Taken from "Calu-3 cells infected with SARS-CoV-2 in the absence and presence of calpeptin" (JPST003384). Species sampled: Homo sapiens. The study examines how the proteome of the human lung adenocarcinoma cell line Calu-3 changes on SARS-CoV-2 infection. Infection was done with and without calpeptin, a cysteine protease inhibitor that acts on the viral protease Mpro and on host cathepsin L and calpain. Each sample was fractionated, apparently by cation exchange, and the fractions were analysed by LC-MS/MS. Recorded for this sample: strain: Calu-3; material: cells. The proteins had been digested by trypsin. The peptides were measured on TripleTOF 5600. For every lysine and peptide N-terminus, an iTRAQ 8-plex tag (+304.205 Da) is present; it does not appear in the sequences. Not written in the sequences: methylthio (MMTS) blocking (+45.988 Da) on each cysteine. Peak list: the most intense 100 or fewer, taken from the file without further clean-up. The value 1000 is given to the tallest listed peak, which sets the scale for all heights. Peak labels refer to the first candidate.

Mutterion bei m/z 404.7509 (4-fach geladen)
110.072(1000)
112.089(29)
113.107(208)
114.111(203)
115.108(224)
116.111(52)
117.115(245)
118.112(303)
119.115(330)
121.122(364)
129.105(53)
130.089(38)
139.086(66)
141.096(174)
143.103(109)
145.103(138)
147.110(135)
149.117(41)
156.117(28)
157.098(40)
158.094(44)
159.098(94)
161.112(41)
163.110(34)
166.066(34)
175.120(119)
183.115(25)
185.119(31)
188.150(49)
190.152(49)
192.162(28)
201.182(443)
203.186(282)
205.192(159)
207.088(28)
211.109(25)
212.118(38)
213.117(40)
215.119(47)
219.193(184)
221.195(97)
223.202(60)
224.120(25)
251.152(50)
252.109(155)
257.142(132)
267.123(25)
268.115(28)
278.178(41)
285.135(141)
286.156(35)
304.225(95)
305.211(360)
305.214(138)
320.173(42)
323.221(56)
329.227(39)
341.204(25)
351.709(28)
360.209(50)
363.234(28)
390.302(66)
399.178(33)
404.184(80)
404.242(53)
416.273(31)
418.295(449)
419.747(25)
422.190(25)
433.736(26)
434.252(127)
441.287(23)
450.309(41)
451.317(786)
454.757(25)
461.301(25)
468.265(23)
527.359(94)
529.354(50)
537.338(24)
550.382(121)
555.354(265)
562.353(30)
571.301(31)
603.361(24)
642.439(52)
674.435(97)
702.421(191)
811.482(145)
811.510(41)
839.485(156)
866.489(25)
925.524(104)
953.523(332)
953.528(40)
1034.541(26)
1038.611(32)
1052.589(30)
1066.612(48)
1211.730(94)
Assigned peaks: y1 = 451.317, y2 = 550.382, b1 = 418.295, b2 = 555.354, b2^2+ = 278.178, b3 = 702.421, b3^2+ = 351.709, b4 = 839.485, b5 = 953.528, b6 = 1066.612, b2-H2O = 537.338, b5-H2O^2+ = 468.265, a1 = 390.302, a2 = 527.359, a3 = 674.435, a4 = 811.482, a5 = 925.524, a6 = 1038.611, int(FHN) = 399.178, int(HFH) = 422.190, immonium H = 110.072, tag ion = 305.211, reporter ion = 113.107, reporter ion = 114.111, reporter ion = 115.108, reporter ion = 116.111, reporter ion = 117.115, reporter ion = 118.112, reporter ion = 119.115, reporter ion = 121.122
What it could be:
1. LHFHNLVK - confident, 99%
Theoretical neutral mass: 1614.9820 Da | Precursor mass error: -4.6 ppm | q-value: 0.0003